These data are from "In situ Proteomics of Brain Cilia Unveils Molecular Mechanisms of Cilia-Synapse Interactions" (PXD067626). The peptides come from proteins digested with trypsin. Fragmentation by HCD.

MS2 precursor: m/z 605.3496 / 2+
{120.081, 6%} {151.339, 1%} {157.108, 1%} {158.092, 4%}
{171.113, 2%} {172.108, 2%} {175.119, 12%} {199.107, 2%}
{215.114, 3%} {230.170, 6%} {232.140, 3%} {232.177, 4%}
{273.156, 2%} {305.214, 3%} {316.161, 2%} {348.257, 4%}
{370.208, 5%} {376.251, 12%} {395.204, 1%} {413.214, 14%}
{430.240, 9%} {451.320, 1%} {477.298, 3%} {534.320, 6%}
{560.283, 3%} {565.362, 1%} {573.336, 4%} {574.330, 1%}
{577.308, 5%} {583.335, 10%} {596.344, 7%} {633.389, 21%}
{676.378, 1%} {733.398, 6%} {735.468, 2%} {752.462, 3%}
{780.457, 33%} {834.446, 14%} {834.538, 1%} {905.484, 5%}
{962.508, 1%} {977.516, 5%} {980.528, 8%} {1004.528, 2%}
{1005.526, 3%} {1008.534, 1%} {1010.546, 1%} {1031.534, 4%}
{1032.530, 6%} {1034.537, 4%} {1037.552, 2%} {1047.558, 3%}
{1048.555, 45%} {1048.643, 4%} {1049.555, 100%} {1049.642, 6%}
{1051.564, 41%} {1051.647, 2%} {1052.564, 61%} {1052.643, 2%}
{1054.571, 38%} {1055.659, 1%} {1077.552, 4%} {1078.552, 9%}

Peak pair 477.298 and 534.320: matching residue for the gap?
Gap: 57.022 | Match: glycine (G) | Residue mass: 57.021

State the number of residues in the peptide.
A total of 9 residues.

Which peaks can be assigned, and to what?
| m/z | ion |
|---|---|
| 175.119 | y1 |
| 232.140 | y2 |
| 430.240 | y4 |
| 577.308 | y5 |
| 676.378 | y6 |
| 733.398 | y7 |
| 834.446 | y8 |
| 376.251 | b1 |
| 477.298 | b2 |
| 534.320 | b3 |
| 633.389 | b4 |
| 780.457 | b5 |
| 157.108 | y1-H2O |
| 158.092 | y1-NH3 |
| 215.114 | y2-NH3 |
| 316.161 | y3-NH3 |
| 413.214 | y4-NH3 |
| 560.283 | y5-NH3 |
| 348.257 | a1 |
| 752.462 | a5 |
| 596.344 | precursor-H2O++ |
| 120.081 | imm(F) |
| 305.214 | whole tag |

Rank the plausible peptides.
(tmtpro)-ATGVFPTGR
Confidence: 99%
Also possible: none found

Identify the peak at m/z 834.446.
The ion observed at m/z 834.446 is y8. It represents the last 8 residues (TGVFPTGR), charge 1+.

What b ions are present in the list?
b1, b2, b3, b4 and b5.